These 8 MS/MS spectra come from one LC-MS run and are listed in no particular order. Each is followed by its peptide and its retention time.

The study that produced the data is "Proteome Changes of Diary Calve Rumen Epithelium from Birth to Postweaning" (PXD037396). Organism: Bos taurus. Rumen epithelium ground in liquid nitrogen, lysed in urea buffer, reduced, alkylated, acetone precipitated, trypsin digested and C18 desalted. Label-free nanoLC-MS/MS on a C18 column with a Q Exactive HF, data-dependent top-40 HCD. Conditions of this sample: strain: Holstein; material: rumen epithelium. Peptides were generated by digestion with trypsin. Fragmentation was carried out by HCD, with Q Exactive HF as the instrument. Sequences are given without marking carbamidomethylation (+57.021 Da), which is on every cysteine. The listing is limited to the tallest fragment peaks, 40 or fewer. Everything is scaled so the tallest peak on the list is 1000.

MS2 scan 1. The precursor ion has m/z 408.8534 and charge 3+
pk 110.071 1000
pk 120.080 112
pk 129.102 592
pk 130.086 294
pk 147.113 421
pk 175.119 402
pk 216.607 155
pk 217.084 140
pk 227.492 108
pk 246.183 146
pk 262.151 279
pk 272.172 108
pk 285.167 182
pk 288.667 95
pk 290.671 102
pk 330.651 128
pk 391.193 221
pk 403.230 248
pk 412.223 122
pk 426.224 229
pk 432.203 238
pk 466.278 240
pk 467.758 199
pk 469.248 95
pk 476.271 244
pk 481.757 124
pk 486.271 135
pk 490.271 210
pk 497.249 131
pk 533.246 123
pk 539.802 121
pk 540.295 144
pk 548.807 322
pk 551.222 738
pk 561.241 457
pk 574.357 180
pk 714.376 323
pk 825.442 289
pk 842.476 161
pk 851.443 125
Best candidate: RQM[+15.9949]ELCESR
Confidence: firm
What each peak is: 175.12: y1, 216.61: b3++, 262.15: y2, 285.17: b2, 391.19: y3, 432.20: b3, 497.25: b4-CH4SO, 533.25: a4, 551.22: y4, 561.24: b4
Retention time: 8.0 min

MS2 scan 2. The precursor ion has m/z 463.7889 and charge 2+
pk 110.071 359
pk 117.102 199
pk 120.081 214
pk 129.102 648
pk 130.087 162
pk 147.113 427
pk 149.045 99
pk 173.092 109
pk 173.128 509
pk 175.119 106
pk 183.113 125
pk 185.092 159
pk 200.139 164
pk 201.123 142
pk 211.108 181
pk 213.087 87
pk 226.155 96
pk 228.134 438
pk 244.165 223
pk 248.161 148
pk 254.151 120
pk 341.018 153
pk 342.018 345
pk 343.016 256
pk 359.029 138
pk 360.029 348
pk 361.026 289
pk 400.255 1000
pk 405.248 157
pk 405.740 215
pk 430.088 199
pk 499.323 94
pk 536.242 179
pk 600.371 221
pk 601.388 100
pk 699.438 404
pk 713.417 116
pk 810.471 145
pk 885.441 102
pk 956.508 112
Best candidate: VQVTVPGVK
Confidence: firm
What each peak is: 129.10: y1-H2O, 130.09: y1-NH3, 147.11: y1, 200.14: a2, 211.11: b2-NH3, 228.13: b2, 254.15: internal VPG, 400.26: y4, 405.25: y8-H2O++, 405.74: y8-NH3++, 499.32: y5, 600.37: y6, 699.44: y7, 810.47: y8-NH3
Retention time: 25.5 min

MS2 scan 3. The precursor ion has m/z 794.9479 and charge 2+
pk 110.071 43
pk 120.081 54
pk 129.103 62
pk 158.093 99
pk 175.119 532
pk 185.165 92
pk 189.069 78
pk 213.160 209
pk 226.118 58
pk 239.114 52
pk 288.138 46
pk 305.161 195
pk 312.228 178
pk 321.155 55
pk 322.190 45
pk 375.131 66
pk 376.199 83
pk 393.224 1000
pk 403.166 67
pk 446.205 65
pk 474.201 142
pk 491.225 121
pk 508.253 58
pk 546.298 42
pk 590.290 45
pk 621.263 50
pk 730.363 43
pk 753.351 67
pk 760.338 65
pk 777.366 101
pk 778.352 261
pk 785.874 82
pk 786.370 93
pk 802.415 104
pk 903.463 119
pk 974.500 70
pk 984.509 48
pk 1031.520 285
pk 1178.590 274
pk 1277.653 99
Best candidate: LVVVFGATGAQGGSVAR
Confidence: firm
What each peak is: 120.08: immonium F, 158.09: y1-NH3, 175.12: y1, 185.17: a2, 213.16: b2, 312.23: b3, 546.30: y6, 802.42: y9, 903.46: y10, 974.50: y11, 1031.52: y12, 1178.59: y13, 1277.65: y14
Retention time: 38.7 min

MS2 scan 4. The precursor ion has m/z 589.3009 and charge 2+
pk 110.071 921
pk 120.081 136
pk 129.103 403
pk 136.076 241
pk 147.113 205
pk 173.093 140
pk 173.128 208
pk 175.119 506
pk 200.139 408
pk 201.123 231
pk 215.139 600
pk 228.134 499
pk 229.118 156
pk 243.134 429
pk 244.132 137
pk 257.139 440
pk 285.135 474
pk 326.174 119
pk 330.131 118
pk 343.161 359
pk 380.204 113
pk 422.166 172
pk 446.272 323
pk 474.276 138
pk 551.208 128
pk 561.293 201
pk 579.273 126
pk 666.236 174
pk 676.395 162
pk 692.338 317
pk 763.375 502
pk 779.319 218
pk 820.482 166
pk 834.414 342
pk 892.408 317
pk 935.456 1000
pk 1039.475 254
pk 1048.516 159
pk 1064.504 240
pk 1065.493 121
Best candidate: IETAAMDGTLR
Confidence: firm
What each peak is: 175.12: y1, 215.14: a2, 243.13: b2, 326.17: b3-H2O, 446.27: y4, 561.29: y5, 692.34: y6, 763.38: y7, 834.41: y8, 935.46: y9, 1064.50: y10
Retention time: 24.1 min

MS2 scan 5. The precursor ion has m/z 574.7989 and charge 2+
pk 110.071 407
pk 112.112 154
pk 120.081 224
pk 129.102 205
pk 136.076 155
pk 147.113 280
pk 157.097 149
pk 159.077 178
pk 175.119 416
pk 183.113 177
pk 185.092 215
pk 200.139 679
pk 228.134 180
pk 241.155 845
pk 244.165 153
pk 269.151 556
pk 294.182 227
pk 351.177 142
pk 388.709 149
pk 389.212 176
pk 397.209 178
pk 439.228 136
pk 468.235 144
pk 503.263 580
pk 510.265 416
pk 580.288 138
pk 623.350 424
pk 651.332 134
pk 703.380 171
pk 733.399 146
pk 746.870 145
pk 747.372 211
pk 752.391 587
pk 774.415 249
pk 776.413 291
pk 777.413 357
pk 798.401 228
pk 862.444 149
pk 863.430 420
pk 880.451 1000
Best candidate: NLM[+15.9949]ASLPGMAK
Confidence: good
What each peak is: 129.10: y1-H2O, 147.11: y1, 200.14: a2, 228.13: b2, 503.26: y5, 703.38: y7, 774.42: y8
Retention time: 31.4 min

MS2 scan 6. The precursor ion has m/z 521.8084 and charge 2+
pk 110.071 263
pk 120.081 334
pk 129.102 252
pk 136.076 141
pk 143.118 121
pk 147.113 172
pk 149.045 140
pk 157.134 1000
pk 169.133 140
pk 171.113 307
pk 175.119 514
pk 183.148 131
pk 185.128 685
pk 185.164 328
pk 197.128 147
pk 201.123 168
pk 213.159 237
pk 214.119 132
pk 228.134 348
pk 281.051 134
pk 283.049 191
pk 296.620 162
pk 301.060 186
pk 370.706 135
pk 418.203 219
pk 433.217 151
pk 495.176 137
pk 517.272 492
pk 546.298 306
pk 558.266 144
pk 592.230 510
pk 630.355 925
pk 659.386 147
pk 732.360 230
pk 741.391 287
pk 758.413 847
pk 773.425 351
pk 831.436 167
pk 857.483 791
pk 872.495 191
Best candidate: VAVNILNSGR
Confidence: good
What each peak is: 143.12: a2, 171.11: b2, 175.12: y1, 433.22: y4, 546.30: y5, 659.39: y6, 773.43: y7, 872.50: y8
Further peaks fit a co-eluting peptide: AIVQLVNER (2+), giving 185.13: b2, 418.20: y3, 517.27: y4, 630.36: y5, 758.41: y6, 857.48: y7
Retention time: 28.6 min

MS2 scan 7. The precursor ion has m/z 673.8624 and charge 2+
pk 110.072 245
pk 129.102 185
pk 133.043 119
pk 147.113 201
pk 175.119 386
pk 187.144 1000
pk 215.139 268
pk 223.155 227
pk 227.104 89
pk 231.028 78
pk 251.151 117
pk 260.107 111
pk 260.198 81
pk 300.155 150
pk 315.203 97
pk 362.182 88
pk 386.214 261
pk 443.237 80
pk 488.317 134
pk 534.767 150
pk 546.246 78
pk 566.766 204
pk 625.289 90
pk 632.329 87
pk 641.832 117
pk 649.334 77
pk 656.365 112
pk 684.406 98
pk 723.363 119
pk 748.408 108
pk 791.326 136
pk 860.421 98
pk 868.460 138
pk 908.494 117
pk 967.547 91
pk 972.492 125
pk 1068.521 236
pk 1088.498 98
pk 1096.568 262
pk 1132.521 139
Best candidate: HIEVHVVQETR
Confidence: firm
What each peak is: 110.07: immonium H, 175.12: y1, 223.16: a2, 251.15: b2, 362.18: b3-H2O, 632.33: y5, 868.46: y7, 967.55: y8, 1096.57: y9
Retention time: 13.9 min

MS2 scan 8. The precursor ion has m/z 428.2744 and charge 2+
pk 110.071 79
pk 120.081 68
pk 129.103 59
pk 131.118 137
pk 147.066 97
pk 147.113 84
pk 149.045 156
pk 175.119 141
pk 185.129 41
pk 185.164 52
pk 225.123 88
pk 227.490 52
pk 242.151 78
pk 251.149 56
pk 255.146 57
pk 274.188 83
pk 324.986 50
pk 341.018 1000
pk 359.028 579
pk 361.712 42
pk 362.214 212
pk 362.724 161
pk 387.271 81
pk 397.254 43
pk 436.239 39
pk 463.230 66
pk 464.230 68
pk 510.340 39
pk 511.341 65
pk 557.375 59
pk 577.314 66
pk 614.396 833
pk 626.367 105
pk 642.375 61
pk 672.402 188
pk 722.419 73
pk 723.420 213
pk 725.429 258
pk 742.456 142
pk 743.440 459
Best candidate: LQGGLIVR
Confidence: firm
What each peak is: 175.12: y1, 225.12: b2-NH3, 242.15: b2, 274.19: y2, 387.27: y3, 557.38: y5, 614.40: y6, 725.43: y7-NH3, 742.46: y7
Retention time: 24.1 min